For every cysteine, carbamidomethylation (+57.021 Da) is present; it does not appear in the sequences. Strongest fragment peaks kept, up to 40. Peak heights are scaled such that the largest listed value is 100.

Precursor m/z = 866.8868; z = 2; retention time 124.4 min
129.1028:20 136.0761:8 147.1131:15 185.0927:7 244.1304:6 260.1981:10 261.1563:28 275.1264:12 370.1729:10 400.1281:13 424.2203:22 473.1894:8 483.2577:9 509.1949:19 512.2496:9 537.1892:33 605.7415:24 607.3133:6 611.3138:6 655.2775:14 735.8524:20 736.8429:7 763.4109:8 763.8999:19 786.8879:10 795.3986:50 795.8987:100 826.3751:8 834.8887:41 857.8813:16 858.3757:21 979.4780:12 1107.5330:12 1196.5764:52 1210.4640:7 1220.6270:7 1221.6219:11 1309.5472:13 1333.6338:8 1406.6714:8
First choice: M[Oxidation]DHHPEWFNVYNK, probability 99%
PTMs: oxidation on M1 | Theoretical neutral mass: 1731.7464 Da | Precursor error: +7.3 ppm | Bonds covered: 7 of 12 | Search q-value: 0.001 | Protein match: Putative pterin-4-alpha-carbinolamine dehydratase (pcbd-1, Q9TZH6) | Order not fixed by the main ion series: M1-D2, P5-N9
What each peak is: 129.1028 (y1-H2O) | 136.0761 (immonium Y) | 147.1131 (y1) | 244.1304 (y2-NH3) | 261.1563 (y2) | 275.1264 (internal-HH) | 400.1281 (b3) | 424.2203 (y3) | 473.1894 (b4-CH4SO) | 509.1949 (a4) | 537.1892 (b4) | 605.7415 (b9++) | 655.2775 (b10++) | 735.8524 (y11++) | 834.8887 (prec-CH4SO++) | 857.8813 (prec-H2O++) | 858.3757 (prec-NH3++) | 1196.5764 (y9) | 1309.5472 (b10) | 1333.6338 (y10)

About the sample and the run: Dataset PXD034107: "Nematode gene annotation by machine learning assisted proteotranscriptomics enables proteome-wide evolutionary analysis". The specimen is from Caenorhabditis elegans. 75 µg protein per species run on 4-12% Bis-Tris gel, eight slices, in-gel trypsin digestion, C18 StageTip desalting; nanoLC C18 reversed phase, DDA HCD on Q Exactive Plus or Exploris 480, positive mode. Experimental condition: fraction: gel slice 7. The protein sample was treated with trypsin for digestion. Precursor fragmentation: HCD.